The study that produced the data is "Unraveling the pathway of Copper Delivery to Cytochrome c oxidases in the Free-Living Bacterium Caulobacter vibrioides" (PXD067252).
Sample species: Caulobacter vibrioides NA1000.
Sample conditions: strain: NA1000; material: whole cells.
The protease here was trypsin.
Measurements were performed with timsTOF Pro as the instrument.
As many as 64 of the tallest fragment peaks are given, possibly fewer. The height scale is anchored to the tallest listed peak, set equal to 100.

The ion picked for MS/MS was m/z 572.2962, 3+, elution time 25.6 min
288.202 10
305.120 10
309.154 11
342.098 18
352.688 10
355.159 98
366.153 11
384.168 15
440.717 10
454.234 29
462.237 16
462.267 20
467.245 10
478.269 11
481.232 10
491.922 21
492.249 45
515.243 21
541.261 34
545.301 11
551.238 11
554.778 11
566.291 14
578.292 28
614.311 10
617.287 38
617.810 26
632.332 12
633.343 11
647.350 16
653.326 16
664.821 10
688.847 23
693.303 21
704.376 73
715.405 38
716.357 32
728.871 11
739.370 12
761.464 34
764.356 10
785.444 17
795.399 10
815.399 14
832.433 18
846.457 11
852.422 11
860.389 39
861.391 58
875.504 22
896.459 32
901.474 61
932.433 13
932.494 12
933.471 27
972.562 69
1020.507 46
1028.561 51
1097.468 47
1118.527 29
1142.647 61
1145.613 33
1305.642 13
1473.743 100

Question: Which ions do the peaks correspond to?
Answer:
| m/z | ion |
|---|---|
| 1473.743 | y14 |
| 704.376 | y6 |
| 1020.507 | y9 |
| 541.261 | PAADVS internal |
| 454.234 | PAADV internal |
| 578.292 | b6-18 |
| 933.471 | y8 |
| 617.810 | y11^2 |
| 688.847 | y13^2 |
| 832.433 | y7 |
| 647.350 | y5 |
| 462.237 | y3 |
| 653.326 | y12^2 |
| 566.291 | prec-18^3 |
| 815.399 | y7-17 |
| 1305.642 | y12 |
| 728.871 | y14-17^2 |
| 467.245 | y8^2 |
| 352.688 | y6^2 |

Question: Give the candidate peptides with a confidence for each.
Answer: {"QIPAADVSTQGGKWEK": "99%"}

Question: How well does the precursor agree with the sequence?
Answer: By calculation the m/z is 572.2968, which means an error of -1.1 ppm.

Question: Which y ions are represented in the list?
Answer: y3, y5, y6, y7, y8, y9, y11, y12, y13 and y14.

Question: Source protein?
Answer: D-3-phosphoglycerate dehydrogenase (CCNA_03322, A0A0H3CCT7), residues 117 to 132.